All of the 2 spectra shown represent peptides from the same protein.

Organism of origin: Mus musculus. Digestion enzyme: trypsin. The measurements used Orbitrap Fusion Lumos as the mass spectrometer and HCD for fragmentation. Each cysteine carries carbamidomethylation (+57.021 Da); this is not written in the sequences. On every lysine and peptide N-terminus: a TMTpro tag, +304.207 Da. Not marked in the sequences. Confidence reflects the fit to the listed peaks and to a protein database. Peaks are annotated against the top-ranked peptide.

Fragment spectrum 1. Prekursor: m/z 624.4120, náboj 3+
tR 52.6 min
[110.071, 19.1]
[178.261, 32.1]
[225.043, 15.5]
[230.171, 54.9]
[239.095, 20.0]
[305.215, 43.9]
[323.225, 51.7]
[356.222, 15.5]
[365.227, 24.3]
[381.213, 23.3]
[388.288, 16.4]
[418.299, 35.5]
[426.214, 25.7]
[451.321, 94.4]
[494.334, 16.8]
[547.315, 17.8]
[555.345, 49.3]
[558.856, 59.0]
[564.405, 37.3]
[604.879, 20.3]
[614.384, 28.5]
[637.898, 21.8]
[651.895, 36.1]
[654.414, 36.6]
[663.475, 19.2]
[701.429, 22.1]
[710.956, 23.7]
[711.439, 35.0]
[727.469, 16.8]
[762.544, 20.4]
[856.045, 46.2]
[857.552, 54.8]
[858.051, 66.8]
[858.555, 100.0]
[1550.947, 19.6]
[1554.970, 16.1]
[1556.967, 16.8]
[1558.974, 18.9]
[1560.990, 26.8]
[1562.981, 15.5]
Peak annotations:
451.321  y1
564.405  y2
663.475  y3
762.544  y4
727.469  y8^2
418.299  b1
555.345  b5^2
604.879  b6^2
654.414  b7^2
710.956  b8^2
305.215  tag ion
Leading candidate: LGSKDVVIK [high, 95%]; alternatively LKGDSVVLK [very low, 5%]
More than one peptide fits the precursor and some of the fragments.

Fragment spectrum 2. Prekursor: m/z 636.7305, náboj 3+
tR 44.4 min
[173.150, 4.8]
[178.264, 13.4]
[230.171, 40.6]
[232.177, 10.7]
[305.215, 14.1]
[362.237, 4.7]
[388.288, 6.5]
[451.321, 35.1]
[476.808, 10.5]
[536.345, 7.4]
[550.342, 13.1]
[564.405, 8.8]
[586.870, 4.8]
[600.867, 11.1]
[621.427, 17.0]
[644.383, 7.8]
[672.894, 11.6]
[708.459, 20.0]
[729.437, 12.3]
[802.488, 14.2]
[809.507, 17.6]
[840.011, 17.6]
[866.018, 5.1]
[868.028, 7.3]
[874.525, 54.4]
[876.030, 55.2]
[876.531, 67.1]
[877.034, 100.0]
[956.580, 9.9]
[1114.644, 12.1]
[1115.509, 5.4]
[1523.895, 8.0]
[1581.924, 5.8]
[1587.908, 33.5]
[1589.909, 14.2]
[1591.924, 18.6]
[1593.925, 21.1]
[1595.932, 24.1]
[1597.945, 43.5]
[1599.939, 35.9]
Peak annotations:
451.321  y1
564.405  y2
621.427  y3
708.459  y4
809.507  y5
956.580  y6
1114.644  y8
362.237  b1
476.808  b4^2
550.342  b5^2
600.867  b6^2
644.383  b7^2
672.894  b8^2
729.437  b9^2
305.215  tag ion
Leading candidate: GKGTFTSGLK [very high, 99%]

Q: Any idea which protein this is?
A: Succinate--CoA ligase [ADP-forming] subunit beta, mitochondrial (Sucla2, Q9Z2I9).

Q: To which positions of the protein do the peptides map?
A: LGSKDVVIK (90-98), GKGTFTSGLK (107-116).

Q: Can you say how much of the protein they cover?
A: 19 of the 463 residues, or 4%.